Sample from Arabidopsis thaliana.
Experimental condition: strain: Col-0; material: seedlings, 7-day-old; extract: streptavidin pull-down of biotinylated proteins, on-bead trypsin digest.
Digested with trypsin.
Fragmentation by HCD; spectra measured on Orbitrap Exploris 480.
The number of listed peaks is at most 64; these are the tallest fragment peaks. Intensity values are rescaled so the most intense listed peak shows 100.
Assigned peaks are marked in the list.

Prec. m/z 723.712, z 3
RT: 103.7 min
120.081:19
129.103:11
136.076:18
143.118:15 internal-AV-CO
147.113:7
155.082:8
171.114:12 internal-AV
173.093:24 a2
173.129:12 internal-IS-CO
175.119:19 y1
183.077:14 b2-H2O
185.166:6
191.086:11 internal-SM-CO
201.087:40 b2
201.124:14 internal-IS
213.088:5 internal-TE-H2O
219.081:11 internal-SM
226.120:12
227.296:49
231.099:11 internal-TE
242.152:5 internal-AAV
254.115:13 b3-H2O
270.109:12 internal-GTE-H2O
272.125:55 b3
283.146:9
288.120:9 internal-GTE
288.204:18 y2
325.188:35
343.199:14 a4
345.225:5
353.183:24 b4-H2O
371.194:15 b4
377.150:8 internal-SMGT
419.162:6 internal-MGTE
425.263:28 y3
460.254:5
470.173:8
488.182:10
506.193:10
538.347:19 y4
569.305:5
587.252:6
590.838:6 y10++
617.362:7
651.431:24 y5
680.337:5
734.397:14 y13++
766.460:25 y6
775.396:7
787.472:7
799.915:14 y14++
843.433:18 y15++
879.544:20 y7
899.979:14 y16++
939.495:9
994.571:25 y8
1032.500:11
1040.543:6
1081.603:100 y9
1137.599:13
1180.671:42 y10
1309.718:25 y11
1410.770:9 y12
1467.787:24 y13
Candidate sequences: {"EAAVISMGTEVSDLDLLHIR": 0.99}
Chemical formula: C93H157N25O32S
Bonds covered: 18 of 19
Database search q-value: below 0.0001
Measured neutral mass: 2168.114 Da
Order not shown by the fragments: E1-A2